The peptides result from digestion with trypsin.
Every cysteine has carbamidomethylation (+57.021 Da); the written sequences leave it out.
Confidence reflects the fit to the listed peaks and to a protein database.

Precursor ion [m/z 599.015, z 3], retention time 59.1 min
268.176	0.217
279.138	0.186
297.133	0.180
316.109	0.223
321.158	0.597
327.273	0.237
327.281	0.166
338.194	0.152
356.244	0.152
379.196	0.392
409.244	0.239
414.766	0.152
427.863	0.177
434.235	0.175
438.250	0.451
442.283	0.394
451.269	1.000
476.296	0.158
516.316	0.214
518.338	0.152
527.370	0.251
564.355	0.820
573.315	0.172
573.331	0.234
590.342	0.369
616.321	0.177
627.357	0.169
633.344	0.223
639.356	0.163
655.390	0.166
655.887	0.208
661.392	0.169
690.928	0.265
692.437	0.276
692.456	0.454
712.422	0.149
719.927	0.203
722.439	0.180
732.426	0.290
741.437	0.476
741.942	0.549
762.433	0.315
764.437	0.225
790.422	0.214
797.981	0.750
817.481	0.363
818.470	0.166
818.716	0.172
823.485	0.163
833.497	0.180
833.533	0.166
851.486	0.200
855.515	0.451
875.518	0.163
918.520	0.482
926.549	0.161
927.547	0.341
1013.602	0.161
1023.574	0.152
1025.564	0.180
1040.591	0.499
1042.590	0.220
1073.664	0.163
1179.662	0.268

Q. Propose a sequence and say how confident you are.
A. EAITAIRNAYKLIYR, 0.99

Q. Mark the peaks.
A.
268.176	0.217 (?)
279.138	0.186 (?)
297.133	0.180 (?)
316.109	0.223 (?)
321.158	0.597 (y2-NH3)
327.273	0.237 (?)
327.281	0.166 (?)
338.194	0.152 (?)
356.244	0.152 (?)
379.196	0.392 (?)
409.244	0.239 (?)
414.766	0.152 (?)
427.863	0.177 (?)
434.235	0.175 (y3-NH3)
438.250	0.451 (?)
442.283	0.394 (int(TAIR))
451.269	1.000 (y3)
476.296	0.158 (?)
516.316	0.214 (?)
518.338	0.152 (int(YKLI))
527.370	0.251 (?)
564.355	0.820 (y4)
573.315	0.172 (?)
573.331	0.234 (?)
590.342	0.369 (y9-NH3^2+)
616.321	0.177 (?)
627.357	0.169 (?)
633.344	0.223 (?)
639.356	0.163 (?)
655.390	0.166 (y10^2+)
655.887	0.208 (y10^2+ iso1)
661.392	0.169 (?)
690.928	0.265 (?)
692.437	0.276 (?)
692.456	0.454 (?)
712.422	0.149 (?)
719.927	0.203 (?)
722.439	0.180 (?)
732.426	0.290 (y12-H2O^2+)
741.437	0.476 (y12^2+)
741.942	0.549 (y12^2+ iso1)
762.433	0.315 (?)
764.437	0.225 (?)
790.422	0.214 (?)
797.981	0.750 (y13^2+)
817.481	0.363 (?)
818.470	0.166 (?)
818.716	0.172 (?)
823.485	0.163 (?)
833.497	0.180 (y14^2+)
833.533	0.166 (?)
851.486	0.200 (b8-H2O)
855.515	0.451 (y6)
875.518	0.163 (?)
918.520	0.482 (?)
926.549	0.161 (y7)
927.547	0.341 (?)
1013.602	0.161 (?)
1023.574	0.152 (y8-NH3)
1025.564	0.180 (?)
1040.591	0.499 (y8)
1042.590	0.220 (?)
1073.664	0.163 (?)
1179.662	0.268 (y9-NH3)